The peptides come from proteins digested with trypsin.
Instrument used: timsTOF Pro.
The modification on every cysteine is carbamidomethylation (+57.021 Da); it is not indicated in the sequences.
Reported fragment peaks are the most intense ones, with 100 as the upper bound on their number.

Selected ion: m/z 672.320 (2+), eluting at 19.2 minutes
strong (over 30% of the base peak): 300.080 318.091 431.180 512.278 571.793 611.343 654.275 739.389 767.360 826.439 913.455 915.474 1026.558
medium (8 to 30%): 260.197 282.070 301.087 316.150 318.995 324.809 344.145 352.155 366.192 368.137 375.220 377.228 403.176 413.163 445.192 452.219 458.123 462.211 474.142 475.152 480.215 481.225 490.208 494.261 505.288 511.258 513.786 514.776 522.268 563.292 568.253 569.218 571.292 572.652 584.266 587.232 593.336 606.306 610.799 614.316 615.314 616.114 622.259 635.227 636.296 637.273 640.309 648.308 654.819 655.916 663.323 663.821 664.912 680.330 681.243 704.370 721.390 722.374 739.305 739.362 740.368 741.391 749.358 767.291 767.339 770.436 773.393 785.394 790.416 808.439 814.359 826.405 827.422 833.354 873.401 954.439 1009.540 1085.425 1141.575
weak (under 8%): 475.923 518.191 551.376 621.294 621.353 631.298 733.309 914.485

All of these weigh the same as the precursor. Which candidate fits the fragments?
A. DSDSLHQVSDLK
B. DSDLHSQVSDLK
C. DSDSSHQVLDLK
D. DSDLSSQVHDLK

D, sequence DSDLSSQVHDLK. b and y ions matched: 8 for A, 8 for B, 7 for C and 12 for D.

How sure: very high, 99%
Peak identities: y(2) at 260.197 | b(3)-H2O at 300.080 | internal SDL at 316.150 | b(3) at 318.091 | y(3) at 375.220 | b(4)-H2O at 413.163 | b(4) at 431.180 | internal QVHD at 480.215 | y(4) at 512.278 | y(9)++ at 513.786 | y(10)++ at 571.292 | b(6)-H2O at 587.232 | y(5)-H2O at 593.336 | y(11)-NH3++ at 606.306 | y(5) at 611.343 | prec-H2O++ at 663.323 | prec-NH3++ at 663.821 | y(6)-H2O at 721.390 | y(6)-NH3 at 722.374 | b(7) at 733.309 | y(7)-H2O at 808.439 | b(8)-H2O at 814.359 | y(7) at 826.439 | y(9)-NH3 at 1009.540 | y(9) at 1026.558 | y(10) at 1141.575